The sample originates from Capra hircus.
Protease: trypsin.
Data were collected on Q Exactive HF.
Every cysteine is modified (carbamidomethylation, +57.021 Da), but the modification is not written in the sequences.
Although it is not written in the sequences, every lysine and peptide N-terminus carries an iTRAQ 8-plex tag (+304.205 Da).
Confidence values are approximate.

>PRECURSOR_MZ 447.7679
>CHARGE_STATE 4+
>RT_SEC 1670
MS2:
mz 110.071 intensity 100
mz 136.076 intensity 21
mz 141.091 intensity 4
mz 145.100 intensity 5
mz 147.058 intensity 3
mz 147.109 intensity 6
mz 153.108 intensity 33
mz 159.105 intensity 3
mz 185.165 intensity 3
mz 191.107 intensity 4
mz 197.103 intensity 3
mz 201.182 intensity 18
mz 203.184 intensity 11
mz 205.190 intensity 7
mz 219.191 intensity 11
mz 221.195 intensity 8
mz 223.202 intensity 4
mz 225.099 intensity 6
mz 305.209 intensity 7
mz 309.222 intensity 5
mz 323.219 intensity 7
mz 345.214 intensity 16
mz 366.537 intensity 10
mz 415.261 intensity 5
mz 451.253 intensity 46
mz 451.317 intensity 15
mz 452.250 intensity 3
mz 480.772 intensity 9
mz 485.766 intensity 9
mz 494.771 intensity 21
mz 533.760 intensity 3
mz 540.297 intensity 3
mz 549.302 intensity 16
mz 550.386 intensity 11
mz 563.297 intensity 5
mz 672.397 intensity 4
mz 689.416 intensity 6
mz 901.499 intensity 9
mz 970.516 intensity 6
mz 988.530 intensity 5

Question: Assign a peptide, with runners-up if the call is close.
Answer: LRDPDSHIVK
Confidence: confident

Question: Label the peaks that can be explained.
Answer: 110.071 is imm. H; 197.103 is int SH-CO; 225.099 is int SH; 305.209 is whole tag; 345.214 is b(3)^2+; 451.253 is b(5)^2+; 451.317 is y(1); 485.766 is b(6)-H2O^2+; 494.771 is b(6)^2+; 550.386 is y(2); 563.297 is b(7)^2+; 672.397 is b(3)-NH3; 689.416 is b(3); 901.499 is b(5); 970.516 is b(6)-H2O; 988.530 is b(6)